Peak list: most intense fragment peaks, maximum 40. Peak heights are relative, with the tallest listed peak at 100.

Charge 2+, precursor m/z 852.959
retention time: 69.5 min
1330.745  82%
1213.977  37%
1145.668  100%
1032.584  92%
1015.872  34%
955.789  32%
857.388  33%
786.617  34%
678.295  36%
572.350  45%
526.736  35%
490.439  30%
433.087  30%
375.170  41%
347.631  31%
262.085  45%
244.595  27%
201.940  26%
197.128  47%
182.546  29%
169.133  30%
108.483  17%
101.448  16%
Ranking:
#1 M(+15.99)NLGQIFEAILGVAGR: fairly high
PTMs: oxidation on M1
Molecular formula: C75H125N21O22S
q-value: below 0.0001
Taxon: Prevotella intermedia
Explained peaks: 262.085 b2, 375.170 b3, 572.350 y6, 1032.584 y10, 1145.668 y11, 1330.745 y13

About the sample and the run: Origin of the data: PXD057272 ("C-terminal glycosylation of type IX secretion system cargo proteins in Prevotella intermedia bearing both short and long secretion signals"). The sample under study is from Prevotella intermedia ATCC 25611 = DSM 20706. Recorded for this sample: strain: ATCC 25611; medium: brain-heart infusion and tryptic soy broth with hemin, vitamin K and cysteine; time: 24 h growth. The protein sample was treated with trypsin for digestion. Instrument | Orbitrap Fusion Lumos.